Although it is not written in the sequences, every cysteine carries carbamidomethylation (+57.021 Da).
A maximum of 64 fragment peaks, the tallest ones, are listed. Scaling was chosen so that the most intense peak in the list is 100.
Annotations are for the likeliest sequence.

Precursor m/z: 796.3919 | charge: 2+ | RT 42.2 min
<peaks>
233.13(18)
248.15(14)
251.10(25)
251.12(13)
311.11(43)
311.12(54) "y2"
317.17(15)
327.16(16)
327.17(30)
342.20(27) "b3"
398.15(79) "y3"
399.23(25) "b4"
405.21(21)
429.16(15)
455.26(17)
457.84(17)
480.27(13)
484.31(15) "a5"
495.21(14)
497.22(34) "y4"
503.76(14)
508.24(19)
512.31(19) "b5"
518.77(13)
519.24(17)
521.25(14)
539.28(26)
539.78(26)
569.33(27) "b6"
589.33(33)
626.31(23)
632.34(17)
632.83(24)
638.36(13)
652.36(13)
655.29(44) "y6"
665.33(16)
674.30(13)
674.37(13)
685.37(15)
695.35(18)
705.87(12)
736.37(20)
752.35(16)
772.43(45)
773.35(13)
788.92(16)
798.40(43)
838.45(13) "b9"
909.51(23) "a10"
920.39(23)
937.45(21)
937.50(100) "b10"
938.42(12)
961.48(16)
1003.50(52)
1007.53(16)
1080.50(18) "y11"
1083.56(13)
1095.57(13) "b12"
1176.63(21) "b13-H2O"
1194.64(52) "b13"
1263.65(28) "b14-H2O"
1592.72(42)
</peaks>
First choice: IIDGLGPDGVSAVSYE
Posterior probability: 99%
Close rivals: -
Modifications: none | Theoretical neutral mass: 1590.7777 Da | Explained intensity: 38% | Organism: Caulobacter vibrioides | Observed mass: 1590.769 Da | Stretches of unproven order: I1-D3, P7-G9, S11-A12, Y15-E16

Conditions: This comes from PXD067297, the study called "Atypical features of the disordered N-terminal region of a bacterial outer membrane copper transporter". The sample originates from Caulobacter vibrioides NA1000. Experimental condition: strain: NA1000; medium: PYE. The digesting enzyme was trypsin. MS instrument: timsTOF Pro.